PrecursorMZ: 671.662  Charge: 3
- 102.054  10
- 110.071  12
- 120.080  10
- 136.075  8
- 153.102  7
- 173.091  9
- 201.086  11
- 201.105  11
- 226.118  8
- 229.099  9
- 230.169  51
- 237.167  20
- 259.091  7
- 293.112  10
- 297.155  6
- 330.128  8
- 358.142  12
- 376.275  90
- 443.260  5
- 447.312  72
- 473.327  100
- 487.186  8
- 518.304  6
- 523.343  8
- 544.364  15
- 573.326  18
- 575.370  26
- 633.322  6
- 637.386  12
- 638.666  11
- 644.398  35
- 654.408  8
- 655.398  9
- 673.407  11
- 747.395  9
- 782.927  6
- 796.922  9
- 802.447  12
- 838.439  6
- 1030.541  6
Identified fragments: 376.275 is y1 +K(tmt), 473.327 is y2 +P, 237.167 is y2^2, 544.364 is y3 +A, 673.407 is y4 +E, 802.447 is y5 +E, 1030.541 is y7 +PM, 201.086 is b2 +AE, 330.128 is b3 +E, 655.398 is y4-H2O, 173.091 is a2, 201.105 is int(PM-CO), 229.099 is int(PM), 259.091 is int(EE), 293.112 is int(EY), 358.142 is int(PME), 487.186 is int(PMEE), 102.054 is imm. E, 120.080 is imm. F, 136.075 is imm. Y, 230.169 is tag ion
First choice: AEEYEFLTPMEEAPK(tmt)
Estimated confidence: 99%
Calculated mass: 2011.9652 Da | Explained intensity: 61% | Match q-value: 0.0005 | Precursor neutral mass: 2011.964 Da | Residues the ladder does not order: A1-E2, Y4-T8, P9-M10

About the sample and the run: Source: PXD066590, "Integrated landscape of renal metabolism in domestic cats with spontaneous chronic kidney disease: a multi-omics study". The specimen is from Felis catus. Sample conditions: material: kidney cortex. Enzyme used for proteolysis: trypsin. Run on Orbitrap Fusion Lumos.